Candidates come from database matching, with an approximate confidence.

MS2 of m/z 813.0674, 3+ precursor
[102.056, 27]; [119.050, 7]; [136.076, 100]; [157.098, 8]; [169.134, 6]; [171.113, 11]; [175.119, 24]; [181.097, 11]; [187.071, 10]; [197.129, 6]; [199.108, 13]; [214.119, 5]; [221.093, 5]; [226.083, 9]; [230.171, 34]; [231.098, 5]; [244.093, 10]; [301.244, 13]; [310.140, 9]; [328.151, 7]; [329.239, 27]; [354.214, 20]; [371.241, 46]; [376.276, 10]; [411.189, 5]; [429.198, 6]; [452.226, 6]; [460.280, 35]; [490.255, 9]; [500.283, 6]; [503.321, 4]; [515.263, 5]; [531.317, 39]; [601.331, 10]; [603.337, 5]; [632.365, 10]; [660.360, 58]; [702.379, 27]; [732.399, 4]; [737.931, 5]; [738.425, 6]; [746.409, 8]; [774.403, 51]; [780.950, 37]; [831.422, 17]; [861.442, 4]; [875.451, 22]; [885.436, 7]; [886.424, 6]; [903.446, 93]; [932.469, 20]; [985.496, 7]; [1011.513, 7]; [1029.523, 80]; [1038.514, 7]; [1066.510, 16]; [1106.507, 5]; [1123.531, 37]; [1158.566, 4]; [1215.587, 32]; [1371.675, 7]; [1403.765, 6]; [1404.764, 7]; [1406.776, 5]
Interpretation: (tmt)-VMAENEYGVGEPTETTEPVR
Confidence: confident
Modified residues: a TMT 6/10/11-plex tag on the N-terminus | Chemical formula: C101[13C]4H166N25[15N]O38S | Monoisotopic mass: 2436.1682 Da | Precursor mass error: +5.0 ppm | Intensity explained: 89% | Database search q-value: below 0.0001 | Protein match: Titin (Ttn, A2ASS6) | Location: 22730-22749 | Protein's organism: Mus musculus | Precursor neutral mass: 2436.180 Da | Order taken from the database: P18-V19
Peaks accounted for: imm E 102.056; imm Y 136.076; GV internal 157.098; PV-CO internal 169.134; PT-CO internal 171.113; y1 175.119; PT-H2O internal 181.097; GE internal 187.071; PV internal 197.129; PT internal 199.108; GVG internal 214.119; YG internal 221.093; EN-H2O internal 226.083; intact tag 230.171; TE internal 231.098; EN internal 244.093; a1 301.244; EPT-H2O internal 310.140; EPT internal 328.151; b1 329.239; y3-NH3 354.214; y3 371.241; PTET internal 429.198; b2 460.280; y4 500.283; a3 503.321; y9++ 515.263; b3 531.317; y5 601.331; a4 632.365; b4 660.360; y6 702.379; a5 746.409; b5 774.403; y7 831.422; a6 875.451; b6-H2O 885.436; b6-NH3 886.424; b6 903.446; y8 932.469; y9-H2O 1011.513; y9 1029.523; a7 1038.514; b7 1066.510; b8-NH3 1106.507; b8 1123.531; y10 1158.566; y11 1215.587; y13 1371.675

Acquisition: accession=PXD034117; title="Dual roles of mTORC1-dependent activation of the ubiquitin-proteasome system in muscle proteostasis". The material is from Mus musculus. Sample conditions: material: skeletal muscle. Proteins were digested with trypsin. Acquisition was done on Q Exactive HF.